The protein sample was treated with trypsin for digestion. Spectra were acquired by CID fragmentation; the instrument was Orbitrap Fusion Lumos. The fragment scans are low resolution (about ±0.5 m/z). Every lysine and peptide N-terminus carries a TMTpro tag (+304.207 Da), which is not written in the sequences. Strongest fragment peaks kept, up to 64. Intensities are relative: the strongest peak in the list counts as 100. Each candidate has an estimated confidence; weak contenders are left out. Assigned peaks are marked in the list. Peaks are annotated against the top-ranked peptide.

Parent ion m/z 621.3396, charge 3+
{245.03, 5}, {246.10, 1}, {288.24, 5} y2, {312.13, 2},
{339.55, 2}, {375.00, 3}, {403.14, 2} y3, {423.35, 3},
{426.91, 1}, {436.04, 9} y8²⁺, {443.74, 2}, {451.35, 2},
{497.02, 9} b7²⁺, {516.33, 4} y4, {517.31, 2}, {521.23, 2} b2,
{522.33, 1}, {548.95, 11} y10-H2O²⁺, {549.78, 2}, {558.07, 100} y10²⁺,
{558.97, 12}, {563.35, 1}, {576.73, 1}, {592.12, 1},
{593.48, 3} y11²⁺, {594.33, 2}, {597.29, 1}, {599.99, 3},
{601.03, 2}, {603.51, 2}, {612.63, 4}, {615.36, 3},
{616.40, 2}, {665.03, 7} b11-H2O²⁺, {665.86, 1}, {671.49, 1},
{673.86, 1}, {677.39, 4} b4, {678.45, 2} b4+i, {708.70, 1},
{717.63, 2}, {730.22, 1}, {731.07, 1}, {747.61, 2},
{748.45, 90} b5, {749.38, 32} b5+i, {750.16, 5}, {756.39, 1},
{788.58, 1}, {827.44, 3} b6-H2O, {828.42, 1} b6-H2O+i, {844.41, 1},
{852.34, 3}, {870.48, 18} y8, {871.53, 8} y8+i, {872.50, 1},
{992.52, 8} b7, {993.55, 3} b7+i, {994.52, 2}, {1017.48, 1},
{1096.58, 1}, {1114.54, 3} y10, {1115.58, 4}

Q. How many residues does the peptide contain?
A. It has 15 residues.

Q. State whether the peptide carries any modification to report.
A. Yes - oxidation on M7.

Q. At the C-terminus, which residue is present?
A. R, that is, arginine.

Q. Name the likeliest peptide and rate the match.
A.
1. SEVGAPM[Oxidation]PGTVIDIR (very high, 99%)

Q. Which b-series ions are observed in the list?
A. b2, b4, b5 and b7.